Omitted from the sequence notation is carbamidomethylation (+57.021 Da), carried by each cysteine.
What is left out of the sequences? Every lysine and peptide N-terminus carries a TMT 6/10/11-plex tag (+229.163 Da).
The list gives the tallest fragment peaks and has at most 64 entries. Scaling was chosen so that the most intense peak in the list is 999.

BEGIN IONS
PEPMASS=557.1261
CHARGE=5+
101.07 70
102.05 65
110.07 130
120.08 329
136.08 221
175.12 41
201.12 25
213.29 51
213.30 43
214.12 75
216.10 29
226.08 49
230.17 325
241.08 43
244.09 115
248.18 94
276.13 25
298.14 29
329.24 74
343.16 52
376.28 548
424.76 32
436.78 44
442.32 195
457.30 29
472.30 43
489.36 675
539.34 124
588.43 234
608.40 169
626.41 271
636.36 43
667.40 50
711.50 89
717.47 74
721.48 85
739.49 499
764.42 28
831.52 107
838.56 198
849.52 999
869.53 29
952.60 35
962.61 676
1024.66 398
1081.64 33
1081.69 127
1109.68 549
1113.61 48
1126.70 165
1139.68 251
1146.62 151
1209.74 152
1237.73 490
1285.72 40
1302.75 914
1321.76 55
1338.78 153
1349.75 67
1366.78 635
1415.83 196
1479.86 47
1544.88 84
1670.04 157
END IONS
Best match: FKDIFQEIYDKQYK (0.99)
Modifications: only the fixed ones
Precursor mass error: +0.6 ppm
Bond coverage: 11 of 13
Protein match: Isocitrate dehydrogenase [NADP] cytoplasmic (IDH1, O75874)
Position in protein: 223-236
Taxon: Homo sapiens
Stretches of unproven order: F1-D3
Fragment assignments: 101.07 imm. Q, 102.05 imm. E, 120.08 imm. F, 136.08 imm. Y, 230.17 tag ion, 276.13 FQ internal, 376.28 y1, 539.34 y2, 636.36 YDK internal, 667.40 y3, 717.47 b2-NH3, 764.42 y8-NH3^2+, 831.52 b3-H2O, 849.52 b3, 962.61 b4, 1024.66 y4, 1081.69 a5, 1109.68 b5, 1139.68 y5, 1209.74 a6, 1237.73 b6, 1285.72 y6-NH3, 1302.75 y6, 1338.78 a7, 1349.75 b7-NH3, 1366.78 b7, 1415.83 y7, 1479.86 b8, 1544.88 y8

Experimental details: The sample under study is from Homo sapiens. Experimental condition: material: esophageal biopsy; multiplexed: Barrett's esophagus, paired adjacent normal and non-Barrett's control biopsies. The proteins underwent trypsin digestion. Measured on Q Exactive HF-X. Peaks come from MaxQuant's processed lists, in which most multiply charged fragments are given as 1+.